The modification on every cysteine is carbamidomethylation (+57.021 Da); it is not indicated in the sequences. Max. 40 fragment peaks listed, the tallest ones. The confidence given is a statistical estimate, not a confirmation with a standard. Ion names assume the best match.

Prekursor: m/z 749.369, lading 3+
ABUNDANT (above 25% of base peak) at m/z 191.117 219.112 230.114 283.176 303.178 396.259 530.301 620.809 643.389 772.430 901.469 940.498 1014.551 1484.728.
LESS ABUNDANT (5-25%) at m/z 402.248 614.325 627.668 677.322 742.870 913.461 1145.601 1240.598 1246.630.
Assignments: 230.114 -> b2, 303.178 -> y3, 402.248 -> y4, 530.301 -> y5, 643.389 -> y6, 772.430 -> y7, 901.469 -> y8, 1014.551 -> y9, 1145.601 -> y10, 1246.630 -> y11
Possible identities:
- TQESAQQVQTMIEELQVGAR, high, 90%
Modified residues: none | Chemical formula: C92H156N28O35S | Monoisotopic mass: 2245.1009 Da | Explained intensity: 42% | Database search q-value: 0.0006 | Protein match: Methyl-accepting chemotaxis protein McpG (mcpG, Q88N45) | Protein positions: 503-522 | Taxon: Pseudomonas putida | Precursor neutral mass: 2245.085 Da

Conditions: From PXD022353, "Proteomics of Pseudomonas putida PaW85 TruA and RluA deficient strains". Organism(s): Pseudomonas putida KT2440. Sample details: strain: PaW85 (KT2440 isogenic); material: whole cells; genotype: truA deletion; medium: M9 glucose + casamino acids; time: mid-log phase. The digestion used trypsin. Instrument used: LTQ Orbitrap XL.